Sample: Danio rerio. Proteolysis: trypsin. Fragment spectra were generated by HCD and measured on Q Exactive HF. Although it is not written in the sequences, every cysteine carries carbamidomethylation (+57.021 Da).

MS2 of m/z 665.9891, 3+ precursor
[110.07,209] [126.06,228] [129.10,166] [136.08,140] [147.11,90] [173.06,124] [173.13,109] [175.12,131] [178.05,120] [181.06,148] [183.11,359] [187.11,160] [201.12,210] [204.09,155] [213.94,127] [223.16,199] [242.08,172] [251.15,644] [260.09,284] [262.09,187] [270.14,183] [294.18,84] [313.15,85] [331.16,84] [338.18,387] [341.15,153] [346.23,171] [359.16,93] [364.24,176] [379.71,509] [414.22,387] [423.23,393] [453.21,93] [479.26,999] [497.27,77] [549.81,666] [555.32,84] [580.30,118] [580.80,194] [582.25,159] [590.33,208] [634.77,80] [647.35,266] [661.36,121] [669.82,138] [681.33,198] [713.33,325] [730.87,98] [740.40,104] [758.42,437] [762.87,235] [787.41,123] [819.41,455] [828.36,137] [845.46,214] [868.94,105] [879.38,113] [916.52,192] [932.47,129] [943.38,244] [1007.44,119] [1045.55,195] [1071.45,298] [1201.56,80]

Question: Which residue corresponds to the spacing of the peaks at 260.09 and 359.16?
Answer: The gap is 99.07, which matches valine (V), residue mass 99.07.

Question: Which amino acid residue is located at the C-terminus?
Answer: K (lysine).

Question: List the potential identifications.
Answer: DGSVLVSHGGAEM(ox)GQGLHTK (firm, 99%)

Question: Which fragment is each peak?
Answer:
  147.11 y1
  555.32 y5
  740.40 y7
  1201.56 y12
  669.82 y13++
  713.33 y14++
  762.87 y15++
  819.41 y16++
  868.94 y17++
  173.06 b2
  260.09 b3
  359.16 b4
  129.10 y1-H2O
  681.33 y14-CH4SO++
  730.87 y15-CH4SO++
  242.08 b3-H2O
  341.15 b4-H2O
  331.16 a4
  110.07 H immonium